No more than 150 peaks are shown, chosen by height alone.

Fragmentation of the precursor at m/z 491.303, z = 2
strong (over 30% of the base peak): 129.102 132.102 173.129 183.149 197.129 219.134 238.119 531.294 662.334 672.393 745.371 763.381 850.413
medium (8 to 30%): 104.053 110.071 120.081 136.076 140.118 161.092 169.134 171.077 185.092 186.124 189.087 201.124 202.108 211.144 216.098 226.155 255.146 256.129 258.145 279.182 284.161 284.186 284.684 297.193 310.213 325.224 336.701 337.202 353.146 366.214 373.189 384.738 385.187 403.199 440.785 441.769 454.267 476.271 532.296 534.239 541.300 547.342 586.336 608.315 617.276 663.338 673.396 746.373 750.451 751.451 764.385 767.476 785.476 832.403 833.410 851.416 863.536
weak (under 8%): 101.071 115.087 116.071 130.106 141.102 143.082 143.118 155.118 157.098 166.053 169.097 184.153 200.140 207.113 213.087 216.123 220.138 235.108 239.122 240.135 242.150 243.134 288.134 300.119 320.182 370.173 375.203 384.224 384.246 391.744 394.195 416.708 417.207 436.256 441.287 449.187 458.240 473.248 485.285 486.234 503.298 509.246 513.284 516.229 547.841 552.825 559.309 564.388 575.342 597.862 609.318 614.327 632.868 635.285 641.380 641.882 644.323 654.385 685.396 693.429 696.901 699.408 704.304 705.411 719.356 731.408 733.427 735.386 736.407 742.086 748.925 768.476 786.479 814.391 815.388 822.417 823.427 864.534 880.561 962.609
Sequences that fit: {"VPIPVKESI": "99%"}
Matched intensity: 27%
Organism: Homo sapiens
Precursor neutral mass: 980.591 Da
Order taken from the database: K6-E7
Explained peaks: y1 132.102 | y2 219.134 | y4 476.271 | y5 575.342 | y6 672.393 | y6++ 336.701 | y7 785.476 | y8++ 441.769 | b2 197.129 | b3 310.213 | y2-H2O 201.124 | y6-H2O 654.385 | a2 169.134 | internal PVK 325.224 | internal PVKE 454.267 | internal PVKES 541.300 | y2 iso1 220.138 | y6++ iso1 337.202 | y6 iso1 673.396 | y7 iso1 786.479
Likely interfering peptide: KPASFMTSI (2+, m/z 491.26): b2 226.155 | b3 297.193 | y3 320.182 | b4 384.224 | b5 531.294 | b6 662.334 | b7 763.381 | b8 850.413

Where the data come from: Sample: Homo sapiens. Conditions of this sample: clinical group: metastatic ovarian cancer; extract: HLA class I immunopeptidome. The samples were not digested with a protease. Fragmentation by HCD; spectra measured on Orbitrap Eclipse.